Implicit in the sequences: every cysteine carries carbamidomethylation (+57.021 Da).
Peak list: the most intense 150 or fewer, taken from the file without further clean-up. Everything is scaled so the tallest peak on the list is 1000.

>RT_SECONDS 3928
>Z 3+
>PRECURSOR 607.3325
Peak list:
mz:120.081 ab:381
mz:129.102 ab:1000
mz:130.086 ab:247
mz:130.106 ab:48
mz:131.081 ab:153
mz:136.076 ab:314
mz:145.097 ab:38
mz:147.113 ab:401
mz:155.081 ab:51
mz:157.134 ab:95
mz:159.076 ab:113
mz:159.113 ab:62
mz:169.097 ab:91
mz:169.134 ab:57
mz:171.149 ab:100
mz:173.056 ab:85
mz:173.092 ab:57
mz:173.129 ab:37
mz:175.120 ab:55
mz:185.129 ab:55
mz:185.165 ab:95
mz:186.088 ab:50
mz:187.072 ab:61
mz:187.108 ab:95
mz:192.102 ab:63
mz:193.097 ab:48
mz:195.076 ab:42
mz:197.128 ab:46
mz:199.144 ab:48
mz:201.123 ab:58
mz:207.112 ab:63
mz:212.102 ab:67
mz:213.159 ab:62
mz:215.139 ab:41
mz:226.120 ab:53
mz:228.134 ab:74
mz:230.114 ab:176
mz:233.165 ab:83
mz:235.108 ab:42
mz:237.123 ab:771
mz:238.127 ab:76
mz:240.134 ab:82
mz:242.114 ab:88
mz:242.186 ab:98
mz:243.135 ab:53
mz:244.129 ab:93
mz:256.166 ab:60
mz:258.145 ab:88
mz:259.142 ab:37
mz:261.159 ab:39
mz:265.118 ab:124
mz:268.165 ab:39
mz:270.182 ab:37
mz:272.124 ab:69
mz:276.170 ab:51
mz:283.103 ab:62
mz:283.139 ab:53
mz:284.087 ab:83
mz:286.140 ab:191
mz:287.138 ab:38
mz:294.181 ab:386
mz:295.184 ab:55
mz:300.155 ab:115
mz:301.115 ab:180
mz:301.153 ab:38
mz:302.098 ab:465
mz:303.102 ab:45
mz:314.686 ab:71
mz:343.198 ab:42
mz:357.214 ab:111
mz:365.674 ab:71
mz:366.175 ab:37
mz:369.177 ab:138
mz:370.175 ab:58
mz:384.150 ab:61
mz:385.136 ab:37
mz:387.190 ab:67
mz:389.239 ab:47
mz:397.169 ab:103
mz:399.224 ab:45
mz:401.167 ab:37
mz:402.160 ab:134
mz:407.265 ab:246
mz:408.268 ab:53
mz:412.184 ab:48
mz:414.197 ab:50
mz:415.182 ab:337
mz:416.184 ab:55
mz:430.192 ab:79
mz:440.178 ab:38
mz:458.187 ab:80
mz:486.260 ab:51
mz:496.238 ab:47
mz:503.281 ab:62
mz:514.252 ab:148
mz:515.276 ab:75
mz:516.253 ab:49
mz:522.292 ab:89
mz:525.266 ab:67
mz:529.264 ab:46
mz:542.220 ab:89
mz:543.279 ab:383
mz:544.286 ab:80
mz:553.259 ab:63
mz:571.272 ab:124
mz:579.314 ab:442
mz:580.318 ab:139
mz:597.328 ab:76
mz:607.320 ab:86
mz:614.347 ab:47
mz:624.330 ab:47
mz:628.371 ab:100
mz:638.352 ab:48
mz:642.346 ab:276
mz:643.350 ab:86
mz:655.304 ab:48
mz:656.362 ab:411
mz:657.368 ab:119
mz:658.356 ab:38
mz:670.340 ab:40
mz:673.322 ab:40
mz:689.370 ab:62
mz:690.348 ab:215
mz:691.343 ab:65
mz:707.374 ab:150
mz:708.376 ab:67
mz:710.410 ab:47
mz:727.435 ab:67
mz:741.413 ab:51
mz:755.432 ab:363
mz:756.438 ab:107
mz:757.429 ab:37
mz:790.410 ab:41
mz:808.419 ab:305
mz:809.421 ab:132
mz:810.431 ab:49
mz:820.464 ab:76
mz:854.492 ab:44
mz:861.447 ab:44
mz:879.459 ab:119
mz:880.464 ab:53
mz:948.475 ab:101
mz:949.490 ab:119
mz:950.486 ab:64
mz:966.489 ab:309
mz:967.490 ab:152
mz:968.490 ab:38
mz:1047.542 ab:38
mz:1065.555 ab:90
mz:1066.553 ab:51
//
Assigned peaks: 147.113 y1+ +K; 294.181 y2+ +F; 407.265 y3+ +L; 522.292 y4+ +D; 579.314 y5+ +G; 707.374 y6+ +Q; 808.419 y7+ +T; 879.459 y8+ +A; 966.489 y9+ +S; 1065.555 y10+ +V; 242.186 b2+ +IK; 357.214 b3+ +N[Deamidated]; 543.279 b5+ +GE; 656.362 b6+ +I; 755.432 b7+ +V; 854.492 b8+ +V; 129.102 y1-H2O+; 130.086 y1-NH3+; 276.170 y2-H2O+; 690.348 y6-NH3+; 790.410 y7-H2O+; 861.447 y8-H2O+; 948.475 y9-H2O+; 1047.542 y10-H2O+; 525.266 b5-H2O+; 638.352 b6-H2O+; 628.371 a6+; 727.435 a7+; 240.134 internal VSA-H2O; 258.145 internal VSA; 284.087 internal N[Deamidated]GE-H2O; 286.140 internal GDL; 300.155 internal GEI; 301.115 internal QGD; 301.153 internal KN[Deamidated]G; 302.098 internal N[Deamidated]GE; 399.224 internal GEIV; 402.160 internal TQGD; 414.197 internal QGDL; 415.182 internal N[Deamidated]GEI; 430.192 internal KN[Deamidated]GE; 120.081 immonium F; 130.106 y1-H2O+ M+1; 295.184 y2+ M+1; 303.102 internal N[Deamidated]GE M+1; 408.268 y3+ M+1; 416.184 internal N[Deamidated]GEI M+1; 544.286 b5+ M+1; 580.318 y5+ M+1; 657.368 b6+ M+1; 708.376 y6+ M+1; 756.438 b7+ M+1; 809.421 y7+ M+1; 810.431 y7+ M+2; 880.464 y8+ M+1; 967.490 y9+ M+1; 968.490 y9+ M+2; 1066.553 y10+ M+1
Shortlist:
  IKN[Deamidated]GEIVVSATQGDLFK [98%]
Mods: deamidation on N3 | Calculated mass: 1818.9727 Da | Explained intensity: 57% | Cleavages seen: 14 of 16 | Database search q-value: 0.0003 | Protein's organism: Treponema denticola

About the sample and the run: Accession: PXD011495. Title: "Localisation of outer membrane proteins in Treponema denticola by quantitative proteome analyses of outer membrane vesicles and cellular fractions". Sample from Treponema denticola ATCC 35405. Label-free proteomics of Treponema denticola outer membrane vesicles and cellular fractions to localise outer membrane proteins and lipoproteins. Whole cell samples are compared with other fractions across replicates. The digesting enzyme was trypsin. Measured on Q Exactive.